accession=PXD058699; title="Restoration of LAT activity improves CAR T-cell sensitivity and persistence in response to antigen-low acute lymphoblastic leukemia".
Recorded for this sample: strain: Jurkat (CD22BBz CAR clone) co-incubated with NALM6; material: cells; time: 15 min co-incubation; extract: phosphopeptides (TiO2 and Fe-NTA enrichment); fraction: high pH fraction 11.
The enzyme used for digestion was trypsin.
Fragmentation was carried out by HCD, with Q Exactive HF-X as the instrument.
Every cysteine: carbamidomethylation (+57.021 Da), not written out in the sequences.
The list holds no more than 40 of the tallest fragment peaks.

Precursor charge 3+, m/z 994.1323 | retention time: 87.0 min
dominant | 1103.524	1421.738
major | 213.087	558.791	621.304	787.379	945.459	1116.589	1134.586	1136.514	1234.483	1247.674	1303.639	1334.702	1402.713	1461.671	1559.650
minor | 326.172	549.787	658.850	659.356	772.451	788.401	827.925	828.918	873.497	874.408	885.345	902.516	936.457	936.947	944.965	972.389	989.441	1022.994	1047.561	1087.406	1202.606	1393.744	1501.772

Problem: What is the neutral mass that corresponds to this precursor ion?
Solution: 2979.375 Da, obtained as 3 × (m/z − 1.00728).

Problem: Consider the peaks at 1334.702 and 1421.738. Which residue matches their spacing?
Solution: Spacing 87.036 -> serine (S), residue mass 87.032.

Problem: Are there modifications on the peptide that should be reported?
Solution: Yep: a heavy SILAC label on R1, phosphorylation on S22 and a SILAC label on K27.

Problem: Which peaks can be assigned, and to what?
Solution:
621.30 → y5
885.35 → y7
972.39 → y8
1087.41 → y9
1234.48 → y10
1559.65 → y13
659.36 → b6
772.45 → b7
873.50 → b8
1047.56 → b10
1134.59 → b11
1247.67 → b12
1334.70 → b13
1421.74 → b14
787.38 → y7-H3PO4
874.41 → y8-H3PO4
989.44 → y9-H3PO4
1136.51 → y10-H3PO4
1461.67 → y13-H3PO4
1116.59 → b11-H2O
558.79 → b11-H2O 2+
658.85 → b13-H2O 2+
1501.77 → b15-NH3
1393.74 → a14
213.09 → internal PD
326.17 → internal PDI

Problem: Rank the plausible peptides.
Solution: R[+6.0201]PPSQSLTSSSLSSPDIFDSPS[+79.9663]PEEDK[+4.0251]
Match probability: 0.98

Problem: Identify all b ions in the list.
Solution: b6, b7, b8, b10, b11, b12, b13 and b14.

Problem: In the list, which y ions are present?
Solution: y5, y7, y8, y9, y10 and y13.